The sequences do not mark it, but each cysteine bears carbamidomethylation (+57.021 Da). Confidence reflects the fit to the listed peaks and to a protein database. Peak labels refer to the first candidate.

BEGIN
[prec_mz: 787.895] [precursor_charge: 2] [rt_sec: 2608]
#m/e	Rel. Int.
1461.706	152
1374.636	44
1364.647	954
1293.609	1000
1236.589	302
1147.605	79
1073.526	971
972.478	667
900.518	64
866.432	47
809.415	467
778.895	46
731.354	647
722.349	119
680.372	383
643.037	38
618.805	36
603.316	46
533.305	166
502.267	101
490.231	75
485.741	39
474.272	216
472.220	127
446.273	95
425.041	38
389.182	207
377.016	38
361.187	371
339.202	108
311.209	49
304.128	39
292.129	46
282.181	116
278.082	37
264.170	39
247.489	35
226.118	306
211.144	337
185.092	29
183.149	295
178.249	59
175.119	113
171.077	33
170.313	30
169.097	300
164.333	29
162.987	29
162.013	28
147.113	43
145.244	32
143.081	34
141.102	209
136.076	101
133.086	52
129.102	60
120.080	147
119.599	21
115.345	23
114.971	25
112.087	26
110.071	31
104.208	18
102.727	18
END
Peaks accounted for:
  175.119 y1
  446.273 y4
  533.305 y5
  680.372 y6
  809.415 y7
  972.478 y8
  1073.526 y9
  1236.589 y10
  1293.609 y11
  1364.647 y12
  1461.706 y13
  731.354 y13^2
  211.144 b2
  282.181 b3
  339.202 b4
  502.267 b5
  603.316 b6
  722.349 y13-18^2
  264.170 b3-18
  183.149 a2
  311.209 a4
  474.272 a5
  778.895 prec-18^2
  141.102 int PA-28
  169.097 int PA
  226.118 int PAG
  292.129 int AGY
  389.182 int PAGY
  490.231 int PAGYT
  112.087 immonium R-17
  120.080 immonium F
  136.076 immonium Y
Candidate peptides: {"LPAGYTYEFSGLTR": "near certain, 99%"}
Modified residues: none
Monoisotopic mass: 1573.7777 Da

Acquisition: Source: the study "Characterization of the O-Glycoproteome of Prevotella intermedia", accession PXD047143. Material from Prevotella intermedia ATCC 25611 = DSM 20706 was analysed. Sample conditions: strain: ATCC 25611. The protein sample was treated with trypsin for digestion. These spectra were measured on Orbitrap Fusion Lumos.